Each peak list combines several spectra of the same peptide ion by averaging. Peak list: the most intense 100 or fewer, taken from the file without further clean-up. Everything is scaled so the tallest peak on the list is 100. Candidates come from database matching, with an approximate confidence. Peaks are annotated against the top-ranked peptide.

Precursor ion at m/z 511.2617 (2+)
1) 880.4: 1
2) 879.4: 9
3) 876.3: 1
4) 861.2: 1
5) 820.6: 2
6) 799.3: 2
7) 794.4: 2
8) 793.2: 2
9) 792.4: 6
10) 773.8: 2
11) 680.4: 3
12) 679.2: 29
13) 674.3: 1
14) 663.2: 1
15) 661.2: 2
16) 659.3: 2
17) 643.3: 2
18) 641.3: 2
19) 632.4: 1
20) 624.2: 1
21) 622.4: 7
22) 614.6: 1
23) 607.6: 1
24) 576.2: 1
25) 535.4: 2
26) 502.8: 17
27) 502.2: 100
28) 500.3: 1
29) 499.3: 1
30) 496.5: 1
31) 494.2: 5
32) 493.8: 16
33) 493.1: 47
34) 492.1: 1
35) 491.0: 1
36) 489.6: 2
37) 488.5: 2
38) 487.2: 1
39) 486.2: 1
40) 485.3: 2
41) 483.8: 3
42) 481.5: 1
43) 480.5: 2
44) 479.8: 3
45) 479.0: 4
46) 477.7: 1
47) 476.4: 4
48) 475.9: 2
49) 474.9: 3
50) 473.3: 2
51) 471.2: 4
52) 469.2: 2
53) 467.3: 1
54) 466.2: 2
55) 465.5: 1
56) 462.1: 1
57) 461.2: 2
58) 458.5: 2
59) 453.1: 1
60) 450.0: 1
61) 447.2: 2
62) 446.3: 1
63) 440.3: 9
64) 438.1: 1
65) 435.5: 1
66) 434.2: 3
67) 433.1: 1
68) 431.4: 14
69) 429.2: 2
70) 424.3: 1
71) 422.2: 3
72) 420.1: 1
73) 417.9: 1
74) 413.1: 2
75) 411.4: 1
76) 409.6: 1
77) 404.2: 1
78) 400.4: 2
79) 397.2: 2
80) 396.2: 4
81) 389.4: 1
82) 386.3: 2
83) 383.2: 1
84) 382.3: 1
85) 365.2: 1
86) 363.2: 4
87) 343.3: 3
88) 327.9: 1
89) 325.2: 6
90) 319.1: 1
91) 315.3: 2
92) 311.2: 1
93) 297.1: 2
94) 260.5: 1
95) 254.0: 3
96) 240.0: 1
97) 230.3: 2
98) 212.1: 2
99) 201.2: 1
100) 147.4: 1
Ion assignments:
363.2: y3
434.2: y4
622.4: y6
679.2: y7
792.4: y8
879.4: y9
440.3: y9 2+
343.3: b4
431.4: y9-H2O 2+
325.2: b4-H2O
315.3: a4
502.2: parent-H2O 2+
880.4: y9 M+1
Peptide: AASLGSTASEK
Confidence: confident, 99%
Modified residues: none; Chemical formula: C41H72N12O18; Monoisotopic mass: 1020.5088 Da; Cleavages seen: 6 of 10; From protein: Stress response protein ish1 (ish1, Q9Y7X6); Protein positions: 416-426; Protein's organism: Schizosaccharomyces pombe; Stretches of unproven order: S6-T7, S9-K11

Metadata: Species sampled: Schizosaccharomyces pombe. Fragmentation was done with CID. MS2 resolution: low (0.5 m/z tolerance).